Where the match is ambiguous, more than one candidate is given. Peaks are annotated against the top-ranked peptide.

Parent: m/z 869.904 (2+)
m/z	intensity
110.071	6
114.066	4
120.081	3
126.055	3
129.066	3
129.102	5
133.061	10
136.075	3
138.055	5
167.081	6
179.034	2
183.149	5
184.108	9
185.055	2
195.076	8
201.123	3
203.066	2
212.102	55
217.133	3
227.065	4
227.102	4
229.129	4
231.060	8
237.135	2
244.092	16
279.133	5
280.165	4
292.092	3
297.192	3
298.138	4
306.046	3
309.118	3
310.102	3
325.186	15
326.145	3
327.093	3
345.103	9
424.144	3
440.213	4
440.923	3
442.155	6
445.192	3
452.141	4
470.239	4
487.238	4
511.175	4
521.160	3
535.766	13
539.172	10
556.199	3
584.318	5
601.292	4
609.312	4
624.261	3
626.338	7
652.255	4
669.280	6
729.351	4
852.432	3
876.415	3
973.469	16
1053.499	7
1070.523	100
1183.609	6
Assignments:
ion	m/z
y(4)	445.192
y(5)	601.292
y(6)	729.351
y(7)	876.415
y(8)	973.469
y(8)^2	487.238
y(9)	1070.523
y(9)^2	535.766
y(10)	1183.609
b(2)	231.060
b(3)	345.103
b(4)	442.155
b(5)	556.199
b(6)	669.280
y(9)-NH3	1053.499
b(3)-H2O	327.093
b(4)-H2O	424.144
b(5)-NH3	539.172
b(6)-NH3	652.255
a(2)	203.066
int(NP-CO)	184.108
int(NP)	212.102
int(PE)	227.102
int(PEA)	298.138
int(PNL)	325.186
int(NPN)	326.145
int(PPFQ)	470.239
int(PPFQR)	626.338
imm(F)	120.081
Sequences that fit:
1. DDNPNLPPFQRPEAE (prob. 0.99)
Modifications: none
Protein match: Albumin (Alb, P02770)
Position in protein: 131-145
Species: Rattus norvegicus
Measured neutral mass: 1737.793 Da
Specificity: one end was not made by the enzyme

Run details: The material is from Rattus norvegicus. Conditions of this sample: method: nanoLC-MS/MS, data-dependent acquisition, label-free. Enzymatic digestion was performed using trypsin.